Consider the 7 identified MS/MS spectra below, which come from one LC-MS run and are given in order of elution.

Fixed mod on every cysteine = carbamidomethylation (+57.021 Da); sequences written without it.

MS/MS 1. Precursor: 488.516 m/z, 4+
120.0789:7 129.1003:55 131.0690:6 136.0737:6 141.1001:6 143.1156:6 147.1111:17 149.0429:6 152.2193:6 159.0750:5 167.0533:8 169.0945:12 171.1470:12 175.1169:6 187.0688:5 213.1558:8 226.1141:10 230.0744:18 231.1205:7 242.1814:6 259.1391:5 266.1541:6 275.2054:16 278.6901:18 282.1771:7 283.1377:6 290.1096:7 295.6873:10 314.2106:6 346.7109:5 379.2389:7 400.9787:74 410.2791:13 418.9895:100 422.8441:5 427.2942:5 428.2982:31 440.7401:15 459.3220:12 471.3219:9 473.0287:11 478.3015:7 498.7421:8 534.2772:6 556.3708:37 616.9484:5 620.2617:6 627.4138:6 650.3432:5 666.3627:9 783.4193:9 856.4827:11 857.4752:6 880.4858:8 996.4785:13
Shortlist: {"KHIVGMTGDGVNDAPALKK": 0.99}
Cleavages seen: 11 of 18
Marked peaks: 147.1111 = y1, 275.2054 = y2, 459.3220 = y4, 556.3708 = y5, 278.6901 = y5(2+), 627.4138 = y6, 314.2106 = y6(2+), 856.4827 = y8, 266.1541 = b2, 379.2389 = b3, 478.3015 = b4, 666.3627 = b6, 996.4785 = b10, 498.7421 = b10(2+), 129.1003 = y1-18, 230.0744 = int(GDG), 282.1771 = int(PAL)

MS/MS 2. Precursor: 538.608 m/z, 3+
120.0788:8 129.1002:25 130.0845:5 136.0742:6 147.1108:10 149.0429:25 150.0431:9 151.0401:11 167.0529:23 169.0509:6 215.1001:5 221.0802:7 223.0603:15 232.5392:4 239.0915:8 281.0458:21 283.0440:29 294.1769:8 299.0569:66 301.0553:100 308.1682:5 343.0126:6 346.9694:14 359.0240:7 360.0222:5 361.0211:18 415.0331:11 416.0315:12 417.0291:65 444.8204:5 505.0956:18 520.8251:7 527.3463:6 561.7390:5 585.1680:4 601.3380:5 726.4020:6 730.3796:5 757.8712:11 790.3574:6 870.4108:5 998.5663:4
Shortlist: {"VDWRETPEAHVFK": 0.90}
Cleavages seen: 6 of 12
Marked peaks: 147.1108 = y1, 294.1769 = y2, 601.3380 = y5, 730.3796 = y6, 757.8712 = y12(2+), 215.1001 = b2, 129.1002 = y1-18, 130.0845 = y1-17, 120.0788 = Imm-F

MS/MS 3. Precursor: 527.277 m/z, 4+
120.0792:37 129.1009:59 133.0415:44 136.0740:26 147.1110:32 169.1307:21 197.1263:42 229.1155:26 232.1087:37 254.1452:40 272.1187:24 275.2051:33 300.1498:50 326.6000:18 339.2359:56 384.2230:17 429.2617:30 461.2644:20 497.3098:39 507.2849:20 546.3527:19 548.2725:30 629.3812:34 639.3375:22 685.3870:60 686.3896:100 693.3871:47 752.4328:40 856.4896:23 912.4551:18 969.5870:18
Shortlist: {"LNRLPSACVGDMVM[Oxidation]ATVKK": 0.85}
Cleavages seen: 8 of 18
Marked peaks: 147.1110 = y1, 275.2051 = y2, 546.3527 = y5, 693.3871 = y6, 548.2725 = y10(2+), 497.3098 = b4, 752.4328 = b7, 912.4551 = b8, 129.1009 = y1-18, 272.1187 = int(VGD), 133.0415 = Imm-C(cam)

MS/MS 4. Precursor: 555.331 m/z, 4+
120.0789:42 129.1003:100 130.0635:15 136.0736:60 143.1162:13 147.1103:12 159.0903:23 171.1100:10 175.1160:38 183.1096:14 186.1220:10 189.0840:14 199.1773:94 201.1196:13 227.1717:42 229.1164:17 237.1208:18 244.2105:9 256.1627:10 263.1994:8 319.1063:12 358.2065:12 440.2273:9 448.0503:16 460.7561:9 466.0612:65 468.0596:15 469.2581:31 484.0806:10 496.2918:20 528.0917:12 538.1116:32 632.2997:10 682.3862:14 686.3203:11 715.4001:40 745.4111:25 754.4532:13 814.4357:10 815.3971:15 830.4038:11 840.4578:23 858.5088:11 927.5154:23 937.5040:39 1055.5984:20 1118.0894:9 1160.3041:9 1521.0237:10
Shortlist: {"ILSTINRELLKPSASVALHR": 0.90}
Cleavages seen: 7 of 19
Marked peaks: 175.1160 = y1, 496.2918 = y4, 682.3862 = y6, 840.4578 = y8, 937.5040 = y9, 469.2581 = y9(2+), 227.1717 = b2, 927.5154 = b8, 199.1773 = a2

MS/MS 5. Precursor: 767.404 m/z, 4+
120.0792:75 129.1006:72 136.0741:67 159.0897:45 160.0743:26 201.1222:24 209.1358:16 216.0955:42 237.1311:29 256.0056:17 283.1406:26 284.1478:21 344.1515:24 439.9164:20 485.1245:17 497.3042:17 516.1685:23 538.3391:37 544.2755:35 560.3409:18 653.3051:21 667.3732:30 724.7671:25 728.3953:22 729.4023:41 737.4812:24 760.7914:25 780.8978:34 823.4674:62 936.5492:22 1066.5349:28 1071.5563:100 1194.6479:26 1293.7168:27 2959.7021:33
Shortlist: {"SQQVFVHVPTEIAAHEVEEIGVEHLLR": 0.90}
Cleavages seen: 10 of 26
Marked peaks: 538.3391 = y4, 667.3732 = y5, 823.4674 = y7, 936.5492 = y8, 1194.6479 = y10, 1293.7168 = y11, 544.2755 = y14(3+), 1071.5563 = y19(2+), 216.0955 = b2, 344.1515 = b3, 120.0792 = Imm-F

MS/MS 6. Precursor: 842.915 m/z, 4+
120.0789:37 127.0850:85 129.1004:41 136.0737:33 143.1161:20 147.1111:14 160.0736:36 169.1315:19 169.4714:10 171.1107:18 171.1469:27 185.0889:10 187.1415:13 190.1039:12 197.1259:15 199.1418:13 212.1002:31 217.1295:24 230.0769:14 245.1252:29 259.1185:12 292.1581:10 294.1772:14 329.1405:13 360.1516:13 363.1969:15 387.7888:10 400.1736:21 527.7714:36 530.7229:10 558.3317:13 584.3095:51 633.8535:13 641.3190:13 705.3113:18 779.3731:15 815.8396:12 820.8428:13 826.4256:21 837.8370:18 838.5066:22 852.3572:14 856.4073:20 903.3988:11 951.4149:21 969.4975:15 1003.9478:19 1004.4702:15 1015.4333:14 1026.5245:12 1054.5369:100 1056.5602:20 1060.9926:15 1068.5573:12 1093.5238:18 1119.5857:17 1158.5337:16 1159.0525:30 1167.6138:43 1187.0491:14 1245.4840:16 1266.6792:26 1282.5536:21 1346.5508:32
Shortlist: {"VVLQRDDVELVAVNDPFITTEYM[Oxidation]TYM[Oxidation]FK": 0.90}
Cleavages seen: 12 of 27
Marked peaks: 147.1111 = y1, 294.1772 = y2, 705.3113 = y5, 852.3572 = y6, 1015.4333 = y7, 1245.4840 = y9, 1346.5508 = y10, 199.1418 = b2, 826.4256 = b7, 1054.5369 = b9, 527.7714 = b9(2+), 1167.6138 = b10, 584.3095 = b10(2+), 1266.6792 = b11, 633.8535 = b11(2+), 129.1004 = y1-18, 641.3190 = y5-64, 951.4149 = y7-64, 1282.5536 = y10-64, 171.1469 = a2, 329.1405 = int(VND), 360.1516 = int(DPF), 120.0789 = Imm-F, 136.0737 = Imm-Y

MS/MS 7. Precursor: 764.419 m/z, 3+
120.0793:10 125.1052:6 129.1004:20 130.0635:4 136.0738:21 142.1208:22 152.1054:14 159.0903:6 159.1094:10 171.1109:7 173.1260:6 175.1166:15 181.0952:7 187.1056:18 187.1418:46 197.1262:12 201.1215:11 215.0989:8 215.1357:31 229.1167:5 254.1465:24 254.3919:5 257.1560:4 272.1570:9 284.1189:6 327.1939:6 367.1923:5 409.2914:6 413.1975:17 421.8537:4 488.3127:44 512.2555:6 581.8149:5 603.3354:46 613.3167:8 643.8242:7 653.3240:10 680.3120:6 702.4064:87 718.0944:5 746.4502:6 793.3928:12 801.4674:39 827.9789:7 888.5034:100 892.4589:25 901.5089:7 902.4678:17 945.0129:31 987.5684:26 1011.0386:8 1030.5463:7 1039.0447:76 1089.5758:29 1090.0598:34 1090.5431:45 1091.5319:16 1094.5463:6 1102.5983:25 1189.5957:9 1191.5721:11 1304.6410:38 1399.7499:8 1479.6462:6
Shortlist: {"LTGMSFRVPTVDVSVVDLTVR": 0.99}
Cleavages seen: 17 of 20
Marked peaks: 175.1166 = y1, 488.3127 = y4, 603.3354 = y5, 702.4064 = y6, 801.4674 = y7, 888.5034 = y8, 987.5684 = y9, 1102.5983 = y10, 1399.7499 = y13, 827.9789 = y15(2+), 901.5089 = y16(2+), 945.0129 = y17(2+), 1039.0447 = y19(2+), 1089.5758 = y20(2+), 215.1357 = b2, 272.1570 = b3, 793.3928 = b7, 892.4589 = b8, 1090.5431 = b10, 1304.6410 = b12, 902.4678 = b17(2+), 257.1560 = y2-17, 1030.5463 = y19-17(2+), 197.1262 = b2-18, 254.1465 = b3-18, 643.8242 = b12-18(2+), 187.1418 = a2, 159.1094 = int(VS-28), 173.1260 = int(TV-28), 187.1056 = int(VS), 201.1215 = int(TV), 215.0989 = int(VD), 229.1167 = int(DL), 413.1975 = int(PTVD), 120.0793 = Imm-F

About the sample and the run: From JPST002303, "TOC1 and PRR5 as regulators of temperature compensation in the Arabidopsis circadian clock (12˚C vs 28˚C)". Species of origin: Arabidopsis thaliana. The sample was digested using trypsin. Measured on Orbitrap Exploris 480 (HCD).